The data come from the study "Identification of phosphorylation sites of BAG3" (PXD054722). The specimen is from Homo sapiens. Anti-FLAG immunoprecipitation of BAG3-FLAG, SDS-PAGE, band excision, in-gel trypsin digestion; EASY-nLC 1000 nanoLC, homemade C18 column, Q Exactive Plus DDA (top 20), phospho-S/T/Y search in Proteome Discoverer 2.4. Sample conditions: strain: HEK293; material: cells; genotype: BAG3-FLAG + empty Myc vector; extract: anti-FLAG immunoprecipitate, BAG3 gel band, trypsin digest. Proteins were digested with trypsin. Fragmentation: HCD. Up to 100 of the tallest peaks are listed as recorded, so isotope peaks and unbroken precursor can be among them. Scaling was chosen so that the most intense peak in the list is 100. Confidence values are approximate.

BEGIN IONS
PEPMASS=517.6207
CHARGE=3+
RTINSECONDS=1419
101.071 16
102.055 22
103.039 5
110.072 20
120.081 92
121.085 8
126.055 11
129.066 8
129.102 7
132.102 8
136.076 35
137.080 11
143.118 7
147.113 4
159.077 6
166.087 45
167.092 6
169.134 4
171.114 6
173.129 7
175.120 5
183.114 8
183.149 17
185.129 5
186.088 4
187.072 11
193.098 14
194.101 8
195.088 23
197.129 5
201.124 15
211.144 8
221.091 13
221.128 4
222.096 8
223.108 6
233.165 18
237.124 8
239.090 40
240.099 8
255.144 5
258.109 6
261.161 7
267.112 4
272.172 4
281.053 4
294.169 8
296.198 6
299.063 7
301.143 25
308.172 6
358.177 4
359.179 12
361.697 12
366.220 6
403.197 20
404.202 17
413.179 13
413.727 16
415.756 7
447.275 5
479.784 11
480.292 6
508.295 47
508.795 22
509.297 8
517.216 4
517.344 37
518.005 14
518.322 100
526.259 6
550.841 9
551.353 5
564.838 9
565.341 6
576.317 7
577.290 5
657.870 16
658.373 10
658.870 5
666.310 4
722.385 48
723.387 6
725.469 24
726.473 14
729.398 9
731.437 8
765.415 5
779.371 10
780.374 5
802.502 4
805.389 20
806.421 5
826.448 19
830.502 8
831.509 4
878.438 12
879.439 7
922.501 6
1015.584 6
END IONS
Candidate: HRPIGIGVQGLADAF
Confidence: confident, 99%
Modifications: none
Elemental formula: C70H111N21O19
Theoretical neutral mass: 1549.8365 Da
Explained intensity: 30%
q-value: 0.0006
Species: Homo sapiens
Measured neutral mass: 1549.840 Da
Residues whose order the peaks leave open: H1-R2, P3-G7, A12-D13
Annotation:
* 101.071 = Q immonium
* 110.072 = H immonium
* 120.081 = F immonium
* 121.085 = F immonium M+1
* 166.087 = y1
* 167.092 = y1 M+1
* 237.124 = y2
* 258.109 = int(ADA)
* 294.169 = b2
* 366.220 = b7²⁺
* 415.756 = b8²⁺
* 479.784 = b9²⁺
* 508.295 = b10²⁺
* 508.795 = b10²⁺ M+1
* 509.297 = b10²⁺ M+2
* 564.838 = b11²⁺
* 565.341 = b11²⁺ M+1
* 657.870 = b13²⁺
* 658.373 = b13²⁺ M+1
* 658.870 = b13²⁺ M+2
* 731.437 = b7
* 802.502 = a8
* 830.502 = b8
* 831.509 = b8 M+1
* 1015.584 = b10